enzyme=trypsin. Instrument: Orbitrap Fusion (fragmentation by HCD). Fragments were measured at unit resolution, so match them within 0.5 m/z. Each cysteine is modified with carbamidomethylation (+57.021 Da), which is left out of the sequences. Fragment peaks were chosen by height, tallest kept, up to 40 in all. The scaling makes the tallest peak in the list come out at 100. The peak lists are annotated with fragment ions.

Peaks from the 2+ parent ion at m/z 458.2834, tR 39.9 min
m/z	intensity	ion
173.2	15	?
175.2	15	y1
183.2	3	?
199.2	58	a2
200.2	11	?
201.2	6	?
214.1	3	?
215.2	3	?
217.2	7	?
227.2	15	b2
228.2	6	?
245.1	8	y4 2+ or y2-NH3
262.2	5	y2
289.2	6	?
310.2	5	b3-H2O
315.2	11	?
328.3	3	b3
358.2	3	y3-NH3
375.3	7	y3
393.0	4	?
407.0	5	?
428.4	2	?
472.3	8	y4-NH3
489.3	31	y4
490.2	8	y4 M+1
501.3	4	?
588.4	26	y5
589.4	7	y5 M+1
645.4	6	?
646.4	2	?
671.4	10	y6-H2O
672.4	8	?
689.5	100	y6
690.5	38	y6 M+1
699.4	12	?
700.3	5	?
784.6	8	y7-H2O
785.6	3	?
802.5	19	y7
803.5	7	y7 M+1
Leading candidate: LLTVNLSR [almost certain, 99%]
Modifications: none; Molecular formula: C40H74N12O12; Mass error: -2.9 ppm; Explained intensity: 76%; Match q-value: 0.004; Stretches of unproven order: none